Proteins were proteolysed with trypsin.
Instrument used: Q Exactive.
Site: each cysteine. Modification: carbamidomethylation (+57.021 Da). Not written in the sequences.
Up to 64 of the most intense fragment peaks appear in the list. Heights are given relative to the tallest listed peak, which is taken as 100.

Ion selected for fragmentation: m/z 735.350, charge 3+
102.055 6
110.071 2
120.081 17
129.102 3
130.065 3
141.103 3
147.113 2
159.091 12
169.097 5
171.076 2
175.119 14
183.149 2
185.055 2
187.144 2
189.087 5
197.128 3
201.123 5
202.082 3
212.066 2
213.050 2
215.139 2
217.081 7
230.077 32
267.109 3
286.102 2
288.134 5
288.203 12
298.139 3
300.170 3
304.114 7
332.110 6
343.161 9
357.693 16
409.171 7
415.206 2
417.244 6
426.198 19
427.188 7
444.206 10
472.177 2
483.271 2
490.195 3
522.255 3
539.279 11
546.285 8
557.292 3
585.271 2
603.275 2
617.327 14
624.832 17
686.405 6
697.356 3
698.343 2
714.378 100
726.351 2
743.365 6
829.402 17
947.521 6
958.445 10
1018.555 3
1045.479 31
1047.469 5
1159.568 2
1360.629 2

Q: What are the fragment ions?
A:
175.12	y1 +R
288.20	y2 +I
417.24	y3 +E
546.29	y4 +E
617.33	y5 +A
714.38	y6 +P
357.69	y6^2
829.40	y7 +D
415.21	y7^2
958.45	y8 +E
1045.48	y9 +S
1360.63	y12 +SDI
230.08	b2 +DN
343.16	b3 +L
444.21	b4 +T
557.29	b5 +L
743.37	b6 +W
1159.57	b10
697.36	y6-NH3
212.07	b2-H2O
213.05	b2-NH3
426.20	b4-H2O
427.19	b4-NH3
539.28	b5-H2O
726.35	b6-NH3
202.08	a2
141.10	internal PA-CO
169.10	internal PA
171.08	internal TS-H2O
187.14	internal LT-CO
189.09	internal TS
197.13	internal LT-H2O
201.12	internal IS
215.14	internal LT
217.08	internal SE
286.10	internal TSD-H2O
288.13	internal WT
298.14	internal PAE
300.17	internal LW
304.11	internal TSD
332.11	internal SED
490.20	internal WTSD
102.06	imm. E
159.09	imm. W

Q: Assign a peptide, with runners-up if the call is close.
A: DNLTLWTSDISEDPAEEIR
Chance of being right: 99%
Next best: none close

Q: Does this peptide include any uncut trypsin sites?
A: None were missed.

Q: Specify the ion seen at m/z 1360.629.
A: Assignment for m/z 1360.629: y12, i.e. the last 12 residues (SDISEDPAEEIR), charge 1+.

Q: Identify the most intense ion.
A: Assignment for m/z 714.378: y6, i.e. the last 6 residues (PAEEIR), charge 1+.